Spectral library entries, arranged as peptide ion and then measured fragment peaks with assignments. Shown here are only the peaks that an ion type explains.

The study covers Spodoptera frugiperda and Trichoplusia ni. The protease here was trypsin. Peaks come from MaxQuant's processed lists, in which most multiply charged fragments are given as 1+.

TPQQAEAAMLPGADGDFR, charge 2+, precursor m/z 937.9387
175.120 | 10.2 y1
226.119 | 10.9 int(PQ)
322.187 | 56.3 y2
354.178 | 9.5 int(PQQ)
455.220 | 9.1 b4
494.235 | 34.8 y4
526.259 | 9.4 b5
655.300 | 7.3 b6
834.377 | 100.0 y8
947.453 | 25.2 y9
1078.492 | 24.8 y10
1149.530 | 40.4 y11
1220.571 | 34.3 y12
1349.616 | 23.8 y13
1420.650 | 43.5 y14
1531.703 | 8.6 y15-NH3
1548.712 | 11.9 y15
How sure: 99%

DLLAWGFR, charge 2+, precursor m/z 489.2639
120.081 | 20.8 imm F
175.120 | 8.0 y1
201.124 | 100.0 a2
229.119 | 48.4 b2
342.203 | 11.1 b3
379.208 | 23.0 y3
548.268 | 6.2 y4-NH3
565.286 | 59.5 y4
636.329 | 83.8 y5
749.413 | 90.2 y6
How sure: 99%

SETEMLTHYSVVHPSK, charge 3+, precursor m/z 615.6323
129.102 | 12.1 y1-H2O
147.113 | 11.1 y1
185.092 | 11.2 int(PS)
189.087 | 91.0 a2
217.082 | 54.3 b2
231.098 | 8.7 int(ET)
239.115 | 10.3 int(TH)
331.199 | 65.5 y3
699.863 | 13.6 y12(2+)
753.418 | 17.0 y7
764.388 | 10.9 y13(2+)
916.488 | 33.5 y8
1053.545 | 10.7 y9
1628.809 | 100.0 y14
How sure: 99%